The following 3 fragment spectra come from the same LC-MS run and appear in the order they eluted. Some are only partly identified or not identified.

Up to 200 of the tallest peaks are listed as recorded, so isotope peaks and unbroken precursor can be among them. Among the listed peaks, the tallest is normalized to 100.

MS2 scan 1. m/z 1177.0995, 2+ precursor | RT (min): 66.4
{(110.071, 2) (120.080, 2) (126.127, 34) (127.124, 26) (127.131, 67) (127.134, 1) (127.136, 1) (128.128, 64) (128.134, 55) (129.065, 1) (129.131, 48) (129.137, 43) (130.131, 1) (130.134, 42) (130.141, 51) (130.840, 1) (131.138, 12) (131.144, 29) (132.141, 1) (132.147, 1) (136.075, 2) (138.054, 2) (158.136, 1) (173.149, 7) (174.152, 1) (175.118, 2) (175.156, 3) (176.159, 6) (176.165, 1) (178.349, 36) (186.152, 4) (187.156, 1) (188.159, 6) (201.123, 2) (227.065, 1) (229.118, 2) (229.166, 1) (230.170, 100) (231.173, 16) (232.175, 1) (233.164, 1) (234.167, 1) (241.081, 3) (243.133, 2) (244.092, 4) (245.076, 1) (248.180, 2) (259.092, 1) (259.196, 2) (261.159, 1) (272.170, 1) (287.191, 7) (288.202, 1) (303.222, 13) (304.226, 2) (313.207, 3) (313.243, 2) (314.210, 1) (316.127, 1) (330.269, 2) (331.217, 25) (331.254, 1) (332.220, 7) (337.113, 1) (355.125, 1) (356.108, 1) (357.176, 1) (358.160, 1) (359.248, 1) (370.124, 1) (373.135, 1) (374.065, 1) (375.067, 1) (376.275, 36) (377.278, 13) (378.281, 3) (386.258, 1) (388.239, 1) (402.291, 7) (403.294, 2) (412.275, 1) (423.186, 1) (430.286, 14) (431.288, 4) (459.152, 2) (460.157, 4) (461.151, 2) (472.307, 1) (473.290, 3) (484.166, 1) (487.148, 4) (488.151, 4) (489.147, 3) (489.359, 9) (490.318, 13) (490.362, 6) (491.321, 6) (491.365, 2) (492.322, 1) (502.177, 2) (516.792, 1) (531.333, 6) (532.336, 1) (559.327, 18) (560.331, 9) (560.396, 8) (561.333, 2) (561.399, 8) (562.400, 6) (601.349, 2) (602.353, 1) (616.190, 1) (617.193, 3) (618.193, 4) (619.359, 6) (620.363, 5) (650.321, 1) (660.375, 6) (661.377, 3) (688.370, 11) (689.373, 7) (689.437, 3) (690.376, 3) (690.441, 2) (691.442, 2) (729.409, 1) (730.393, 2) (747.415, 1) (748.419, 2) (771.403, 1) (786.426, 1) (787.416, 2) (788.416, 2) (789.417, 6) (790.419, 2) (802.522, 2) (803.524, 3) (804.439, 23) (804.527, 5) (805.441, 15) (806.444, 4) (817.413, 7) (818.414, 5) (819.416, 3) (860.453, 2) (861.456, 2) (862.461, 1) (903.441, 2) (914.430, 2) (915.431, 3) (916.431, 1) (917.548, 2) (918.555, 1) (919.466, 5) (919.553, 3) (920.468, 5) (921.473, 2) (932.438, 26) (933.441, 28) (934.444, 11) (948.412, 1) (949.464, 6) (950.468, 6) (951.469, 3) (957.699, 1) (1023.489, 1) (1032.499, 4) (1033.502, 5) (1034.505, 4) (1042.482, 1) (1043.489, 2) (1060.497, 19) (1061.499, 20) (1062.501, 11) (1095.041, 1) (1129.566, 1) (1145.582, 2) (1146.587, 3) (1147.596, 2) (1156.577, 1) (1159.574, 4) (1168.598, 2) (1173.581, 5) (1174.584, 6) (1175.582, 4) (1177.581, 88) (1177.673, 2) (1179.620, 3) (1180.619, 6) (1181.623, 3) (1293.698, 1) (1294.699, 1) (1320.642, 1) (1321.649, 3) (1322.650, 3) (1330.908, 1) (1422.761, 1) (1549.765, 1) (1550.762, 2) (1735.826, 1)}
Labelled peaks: 376.275 is y1, 490.318 is y2, 619.359 is y3, 747.415 is y4, 804.439 is y5, 919.466 is y6, 1179.620 is y8, 331.217 is b1, 430.286 is b2, 559.327 is b3, 688.370 is b4, 817.413 is b5, 932.438 is b6, 1060.497 is b7, 1173.581 is b8, 1320.642 is b9, 359.248 is y1-NH3, 472.307 is y2-H2O, 473.290 is y2-NH3, 601.349 is y3-H2O, 729.409 is y4-H2O, 730.393 is y4-NH3, 786.426 is y5-H2O, 787.416 is y5-NH3, 412.275 is b2-H2O, 914.430 is b6-H2O, 1042.482 is b7-H2O, 303.222 is a1, 402.291 is a2, 531.333 is a3, 660.375 is a4, 789.417 is a5, 1032.499 is a7, 1145.582 is a8, 355.125 is int. EDQ-H2O, 357.176 is int. DQI, 358.160 is int. VEE, 373.135 is int. EDQ, 502.177 is int. EEDQ, 120.080 is Imm-F, 230.170 is cleaved tag, 126.127 is reporter ion, 127.124 is reporter ion, 127.131 is reporter ion, 127.134 is reporter ion, 127.136 is reporter ion, 128.128 is reporter ion, 128.134 is reporter ion, 129.131 is reporter ion, 129.137 is reporter ion, 130.131 is reporter ion, 130.134 is reporter ion, 130.141 is reporter ion, 131.138 is reporter ion, 131.144 is reporter ion, 132.141 is reporter ion iso1, 132.147 is reporter ion iso1, 231.173 is cleaved tag iso1, 232.175 is cleaved tag iso2, 304.226 is a1 iso1, 332.220 is b1 iso1, 377.278 is y1 iso1, 378.281 is y1 iso2, 403.294 is a2 iso1, 431.288 is b2 iso1, 491.321 is y2 iso1, 492.322 is y2 iso2, 532.336 is a3 iso1, 560.331 is b3 iso1, 561.333 is b3 iso2, 602.353 is y3-H2O iso1, 620.363 is y3 iso1, 661.377 is a4 iso1, 689.373 is b4 iso1, 690.376 is b4 iso2, 748.419 is y4 iso1, 788.416 is y5-NH3 iso1, 790.419 is a5 iso1, 805.441 is y5 iso1, 806.444 is y5 iso2, 818.414 is b5 iso1, 819.416 is b5 iso2, 915.431 is b6-H2O iso1, 916.431 is b6-H2O iso2, 920.468 is y6 iso1, 921.473 is y6 iso2, 933.441 is b6 iso1, 934.444 is b6 iso2, 1033.502 is a7 iso1, 1034.505 is a7 iso2, 1043.489 is b7-H2O iso1, 1061.499 is b7 iso1, 1062.501 is b7 iso2, 1146.587 is a8 iso1, 1147.596 is a8 iso2, 1174.584 is b8 iso1, 1175.582 is b8 iso2, 1180.619 is y8 iso1, 1181.623 is y8 iso2, 1321.649 is b9 iso1, 1322.650 is b9 iso2
Likeliest peptide: (+229.16)-TVEEEDQIFLDGQENK(+229.16) selected as M+1
ID confidence: 99%
Competing matches: none
Cleavages seen: 15 of 15; Measured neutral mass: 2352.184 Da (M+1 peak)

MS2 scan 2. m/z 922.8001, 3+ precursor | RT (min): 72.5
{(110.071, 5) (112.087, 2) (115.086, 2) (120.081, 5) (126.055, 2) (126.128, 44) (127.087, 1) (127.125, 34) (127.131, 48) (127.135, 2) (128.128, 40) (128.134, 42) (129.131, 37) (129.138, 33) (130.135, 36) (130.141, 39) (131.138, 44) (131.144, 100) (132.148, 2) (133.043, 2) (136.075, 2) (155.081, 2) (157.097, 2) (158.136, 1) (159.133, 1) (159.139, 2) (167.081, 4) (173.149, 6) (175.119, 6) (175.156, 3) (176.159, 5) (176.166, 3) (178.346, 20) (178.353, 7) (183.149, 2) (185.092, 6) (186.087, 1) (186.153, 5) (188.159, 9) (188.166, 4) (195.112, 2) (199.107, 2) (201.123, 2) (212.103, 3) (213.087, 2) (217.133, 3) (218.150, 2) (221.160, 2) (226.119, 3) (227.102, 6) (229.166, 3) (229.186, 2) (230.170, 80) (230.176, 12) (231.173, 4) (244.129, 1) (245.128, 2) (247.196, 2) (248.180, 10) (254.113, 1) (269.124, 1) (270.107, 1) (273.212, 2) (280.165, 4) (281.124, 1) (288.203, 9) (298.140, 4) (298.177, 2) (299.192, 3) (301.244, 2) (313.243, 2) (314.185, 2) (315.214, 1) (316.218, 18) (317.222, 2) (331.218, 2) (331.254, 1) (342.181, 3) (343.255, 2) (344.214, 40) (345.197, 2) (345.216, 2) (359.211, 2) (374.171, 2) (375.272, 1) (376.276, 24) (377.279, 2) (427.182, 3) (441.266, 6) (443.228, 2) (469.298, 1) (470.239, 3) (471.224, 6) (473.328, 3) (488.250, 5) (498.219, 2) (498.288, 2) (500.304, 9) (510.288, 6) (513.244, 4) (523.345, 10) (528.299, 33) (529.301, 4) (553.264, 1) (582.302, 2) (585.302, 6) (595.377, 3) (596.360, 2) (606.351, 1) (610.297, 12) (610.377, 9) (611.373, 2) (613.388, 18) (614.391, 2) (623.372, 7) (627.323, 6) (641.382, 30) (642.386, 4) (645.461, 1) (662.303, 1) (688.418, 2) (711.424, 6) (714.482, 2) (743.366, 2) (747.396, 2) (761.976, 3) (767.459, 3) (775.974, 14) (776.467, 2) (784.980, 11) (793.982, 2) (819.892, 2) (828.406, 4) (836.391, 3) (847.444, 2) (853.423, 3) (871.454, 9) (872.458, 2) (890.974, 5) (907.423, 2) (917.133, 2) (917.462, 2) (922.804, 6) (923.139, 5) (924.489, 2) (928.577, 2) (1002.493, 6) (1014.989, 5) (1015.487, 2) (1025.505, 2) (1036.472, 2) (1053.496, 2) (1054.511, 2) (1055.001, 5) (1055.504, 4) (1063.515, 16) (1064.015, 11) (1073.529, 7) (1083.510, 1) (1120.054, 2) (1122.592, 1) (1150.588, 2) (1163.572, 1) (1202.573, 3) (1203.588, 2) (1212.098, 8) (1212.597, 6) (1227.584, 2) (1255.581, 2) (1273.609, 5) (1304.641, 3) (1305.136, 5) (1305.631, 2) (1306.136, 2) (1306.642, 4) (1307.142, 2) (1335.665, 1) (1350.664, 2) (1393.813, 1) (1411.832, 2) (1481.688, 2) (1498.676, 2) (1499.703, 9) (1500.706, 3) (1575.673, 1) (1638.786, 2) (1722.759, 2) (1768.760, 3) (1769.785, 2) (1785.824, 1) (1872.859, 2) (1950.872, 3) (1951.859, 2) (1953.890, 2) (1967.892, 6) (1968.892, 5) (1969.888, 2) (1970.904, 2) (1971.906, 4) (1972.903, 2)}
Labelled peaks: 376.276 is y1, 523.345 is y2, 610.377 is y3, 711.424 is y4, 871.454 is y5, 1002.493 is y6, 1073.529 is y7, 1202.573 is y8, 1273.609 is y9, 1499.703 is y11, 828.406 is y12++, 1014.989 is y15++, 1063.515 is y16++, 1120.054 is y17++, 1163.572 is y18++, 1212.098 is y19++, 344.214 is b1, 441.266 is b2, 528.299 is b3, 641.382 is b4, 747.396 is b11++, 847.444 is b13++, 1481.688 is y11-H2O, 1638.786 is y12-NH3, 819.892 is y12-NH3++, 1055.001 is y16-NH3++, 510.288 is b3-H2O, 623.372 is b4-H2O, 316.218 is a1, 500.304 is a3, 613.388 is a4, 917.133 is precursor-NH3+++, 922.804 is precursor+++, 157.097 is int. PS-CO, 167.081 is int. PS-H2O, 185.092 is int. PS, 195.112 is int. PP, 199.107 is int. PE-CO, 201.123 is int. SL, 217.133 is int. PF-CO, 227.102 is int. PE, 245.128 is int. PF, 280.165 is int. PSL-H2O, 298.140 is int. PEA, 298.177 is int. PSL, 342.181 is int. PPF, 374.171 is int. PFE, 427.182 is int. PEAE, 471.224 is int. PPFE, 498.219 is int. PEAEA, 627.323 is int. PPFER, 112.087 is Imm-R-NH3, 120.081 is Imm-F, 133.043 is Imm-C(cam), 230.170 is cleaved tag, 126.128 is reporter ion, 127.125 is reporter ion, 127.131 is reporter ion, 127.135 is reporter ion, 128.128 is reporter ion, 128.134 is reporter ion, 129.131 is reporter ion, 129.138 is reporter ion, 130.135 is reporter ion, 130.141 is reporter ion, 131.138 is reporter ion, 131.144 is reporter ion, 132.148 is reporter ion iso1, 231.173 is cleaved tag iso1, 317.222 is a1 iso1, 345.216 is b1 iso1, 377.279 is y1 iso1, 529.301 is b3 iso1, 614.391 is a4 iso1, 642.386 is b4 iso1, 872.458 is y5 iso1, 917.462 is precursor-NH3+++ iso1, 923.139 is precursor+++ iso1, 1015.487 is y15++ iso1, 1055.504 is y16-NH3++ iso1, 1064.015 is y16++ iso1, 1212.597 is y19++ iso1, 1500.706 is y11 iso1
Likeliest peptide: (+229.16)-NPSLPPFERPEAEAMC(+57.02)TSFK(+229.16)
ID confidence: 99%
Competing matches: none
Cleavages seen: 16 of 19; Measured neutral mass: 2765.378 Da; Specificity: one end was not made by the enzyme

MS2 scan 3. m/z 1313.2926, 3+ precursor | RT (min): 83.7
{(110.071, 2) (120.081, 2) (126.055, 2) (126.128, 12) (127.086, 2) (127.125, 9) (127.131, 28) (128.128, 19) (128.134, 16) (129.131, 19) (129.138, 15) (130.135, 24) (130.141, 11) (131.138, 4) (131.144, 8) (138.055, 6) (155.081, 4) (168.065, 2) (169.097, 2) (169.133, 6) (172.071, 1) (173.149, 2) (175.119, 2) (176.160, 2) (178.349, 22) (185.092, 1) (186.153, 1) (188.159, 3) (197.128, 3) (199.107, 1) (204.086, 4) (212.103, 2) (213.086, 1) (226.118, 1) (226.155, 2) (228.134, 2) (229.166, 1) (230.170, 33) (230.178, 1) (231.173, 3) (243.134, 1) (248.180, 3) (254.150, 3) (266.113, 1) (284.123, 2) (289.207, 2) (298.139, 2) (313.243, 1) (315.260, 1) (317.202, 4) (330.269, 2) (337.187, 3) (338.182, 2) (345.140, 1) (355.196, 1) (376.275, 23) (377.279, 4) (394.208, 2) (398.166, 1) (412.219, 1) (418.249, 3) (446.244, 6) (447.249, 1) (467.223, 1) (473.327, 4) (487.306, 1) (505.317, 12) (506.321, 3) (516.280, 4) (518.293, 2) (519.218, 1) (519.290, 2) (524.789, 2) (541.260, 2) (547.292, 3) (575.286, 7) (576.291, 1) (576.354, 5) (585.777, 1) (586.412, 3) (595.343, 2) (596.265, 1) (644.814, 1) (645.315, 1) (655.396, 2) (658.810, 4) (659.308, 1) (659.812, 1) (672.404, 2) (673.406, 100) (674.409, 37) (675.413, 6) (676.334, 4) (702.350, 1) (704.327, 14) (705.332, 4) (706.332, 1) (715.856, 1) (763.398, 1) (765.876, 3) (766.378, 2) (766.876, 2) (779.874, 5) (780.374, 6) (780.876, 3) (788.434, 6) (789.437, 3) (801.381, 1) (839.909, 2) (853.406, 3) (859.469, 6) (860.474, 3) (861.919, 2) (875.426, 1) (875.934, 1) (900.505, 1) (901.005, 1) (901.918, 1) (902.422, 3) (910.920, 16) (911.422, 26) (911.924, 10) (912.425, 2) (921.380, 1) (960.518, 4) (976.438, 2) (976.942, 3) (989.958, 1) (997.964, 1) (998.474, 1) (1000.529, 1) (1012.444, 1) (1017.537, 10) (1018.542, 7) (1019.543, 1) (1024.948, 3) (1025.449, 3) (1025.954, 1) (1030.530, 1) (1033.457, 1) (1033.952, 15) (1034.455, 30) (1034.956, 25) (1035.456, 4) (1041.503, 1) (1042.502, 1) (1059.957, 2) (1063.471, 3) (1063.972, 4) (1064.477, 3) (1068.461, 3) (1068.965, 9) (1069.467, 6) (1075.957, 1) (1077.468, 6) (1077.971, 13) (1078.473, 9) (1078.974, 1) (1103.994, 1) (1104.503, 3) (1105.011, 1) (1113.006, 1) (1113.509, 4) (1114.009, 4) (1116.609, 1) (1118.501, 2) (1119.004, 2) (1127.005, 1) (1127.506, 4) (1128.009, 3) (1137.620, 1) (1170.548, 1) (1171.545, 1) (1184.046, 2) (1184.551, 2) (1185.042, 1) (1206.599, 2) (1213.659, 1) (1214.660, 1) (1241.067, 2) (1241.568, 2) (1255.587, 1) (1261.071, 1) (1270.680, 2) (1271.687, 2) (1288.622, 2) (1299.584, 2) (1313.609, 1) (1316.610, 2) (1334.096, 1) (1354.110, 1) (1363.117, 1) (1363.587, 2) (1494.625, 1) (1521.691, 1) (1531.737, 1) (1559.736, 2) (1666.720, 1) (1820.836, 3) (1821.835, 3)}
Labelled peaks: 376.275 is y1, 505.317 is y2, 576.354 is y3, 673.406 is y4, 788.434 is y5, 859.469 is y6, 960.518 is y7, 1017.537 is y8, 1116.609 is y9, 1213.659 is y10, 1270.680 is y11, 317.202 is b1, 446.244 is b2, 575.286 is b3, 704.327 is b4, 801.381 is b5, 902.422 is b6, 1316.610 is b9, 658.810 is b9++, 779.874 is b11++, 853.406 is b12++, 1820.836 is b13, 910.920 is b13++, 976.438 is b14++, 1033.952 is b15++, 1077.468 is b16++, 1127.005 is b17++, 1241.067 is b19++, 1334.096 is b21++, 487.306 is y2-H2O, 655.396 is y4-H2O, 1559.736 is y27-H2O++, 1041.503 is b7-NH3, 1170.548 is b8-NH3, 585.777 is b8-NH3++, 1299.584 is b9-NH3, 901.918 is b13-H2O++, 1024.948 is b15-H2O++, 1068.461 is b16-H2O++, 1068.965 is b16-NH3++, 289.207 is a1, 418.249 is a2, 547.292 is a3, 676.334 is a4, 1288.622 is a9, 127.086 is int. GP-CO, 155.081 is int. GP, 169.097 is int. PA, 169.133 is int. PV-CO, 185.092 is int. DP-CO, 197.128 is int. PV, 199.107 is int. PT, 213.086 is int. DP, 243.134 is int. EL, 254.150 is int. GPV, 266.113 is int. EGP-H2O, 284.123 is int. EGP, 298.139 is int. PAE, 345.140 is int. GTAD, 355.196 is int. PVGT, 541.260 is int. PVGTAD, 120.081 is Imm-F, 230.170 is cleaved tag, 126.128 is reporter ion, 127.125 is reporter ion, 127.131 is reporter ion, 128.128 is reporter ion, 128.134 is reporter ion, 129.131 is reporter ion, 129.138 is reporter ion, 130.135 is reporter ion, 130.141 is reporter ion, 131.138 is reporter ion, 131.144 is reporter ion, 231.173 is cleaved tag iso1, 377.279 is y1 iso1, 447.249 is b2 iso1, 506.321 is y2 iso1, 576.291 is b3 iso1, 659.308 is b9++ iso1, 659.812 is b9++ iso2, 674.409 is y4 iso1, 675.413 is y4 iso2, 705.332 is b4 iso1, 706.332 is b4 iso2, 780.374 is b11++ iso1, 780.876 is b11++ iso2, 789.437 is y5 iso1, 860.474 is y6 iso1, 911.422 is b13++ iso1, 911.924 is b13++ iso2, 912.425 is b13++ iso3, 976.942 is b14++ iso1, 1018.542 is y8 iso1, 1019.543 is y8 iso2, 1025.449 is b15-H2O++ iso1, 1025.954 is b15-H2O++ iso2, 1034.455 is b15++ iso1, 1034.956 is b15++ iso2, 1035.456 is b15++ iso3, 1042.502 is b7-NH3 iso1, 1069.467 is b16-NH3++ iso1, 1077.971 is b16++ iso1, 1078.473 is b16++ iso2, 1078.974 is b16++ iso3, 1127.506 is b17++ iso1, 1128.009 is b17++ iso2, 1171.545 is b8-NH3 iso1, 1214.660 is y10 iso1, 1241.568 is b19++ iso1, 1271.687 is y11 iso1, 1821.835 is b13 iso1
Likeliest peptide: (+229.16)-SEEEPTREELEFDMDSVIN(+0.98)GEGPVGTADPAEK(+229.16) selected as M+1
ID confidence: 80%
Competing matches: (+229.16)-SEEEPTREELEFDMDSVINGEGPVGTADPAEK(+229.16) selected as M+2 [10%]
The extra dalton could be deamidation or an isotope peak.
Measured neutral mass: 3936.856 Da (M+1 peak)

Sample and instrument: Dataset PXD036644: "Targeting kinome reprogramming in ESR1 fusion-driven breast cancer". Organisms in this study: Homo sapiens and Mus musculus. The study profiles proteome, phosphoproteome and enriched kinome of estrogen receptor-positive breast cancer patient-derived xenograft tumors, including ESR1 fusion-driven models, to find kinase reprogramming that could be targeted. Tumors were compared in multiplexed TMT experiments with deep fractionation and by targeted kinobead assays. The protein sample was treated with trypsin for digestion. How were the spectra acquired? On LTQ Orbitrap, using HCD.